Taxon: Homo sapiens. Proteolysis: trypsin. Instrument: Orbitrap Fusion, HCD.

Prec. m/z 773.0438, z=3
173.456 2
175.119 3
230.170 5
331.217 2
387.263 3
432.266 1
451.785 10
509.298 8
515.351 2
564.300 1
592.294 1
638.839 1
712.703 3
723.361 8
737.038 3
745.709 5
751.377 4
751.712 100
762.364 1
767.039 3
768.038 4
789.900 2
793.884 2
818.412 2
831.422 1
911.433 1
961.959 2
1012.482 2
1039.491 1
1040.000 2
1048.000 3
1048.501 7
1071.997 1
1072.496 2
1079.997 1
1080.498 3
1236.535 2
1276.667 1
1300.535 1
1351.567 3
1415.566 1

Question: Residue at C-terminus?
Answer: R, that is, arginine.

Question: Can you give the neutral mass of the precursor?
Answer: M = (m/z − 1.00728) × 3 = 2316.110 Da.

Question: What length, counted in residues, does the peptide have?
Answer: The peptide is 16 residues long.

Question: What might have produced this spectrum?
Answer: (+229.16)-TTC(+57.02)M(+15.99)SSQGSDDEQIK(+229.16)R
Match probability: 99%
Close rivals: none found

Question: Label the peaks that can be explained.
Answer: y1 at 175.119, whole tag at 230.170, b1 at 331.217, y4(2+) at 387.263, b2 at 432.266, y5(2+) at 451.785, y6(2+) at 509.298, y2-NH3 at 515.351, a3 at 564.300, b3 at 592.294, y9(2+) at 638.839, precursor-CH4SO(3+) at 751.712, b5-CH4SO at 762.364, precursor-H2O(3+) at 767.039, y12(2+) at 789.900, b15(2+) at 1071.997, b15(2+) iso1 at 1072.496, b10-CH4SO at 1236.535, y9 at 1276.667, b10 at 1300.535, b11-CH4SO at 1351.567, b11 at 1415.566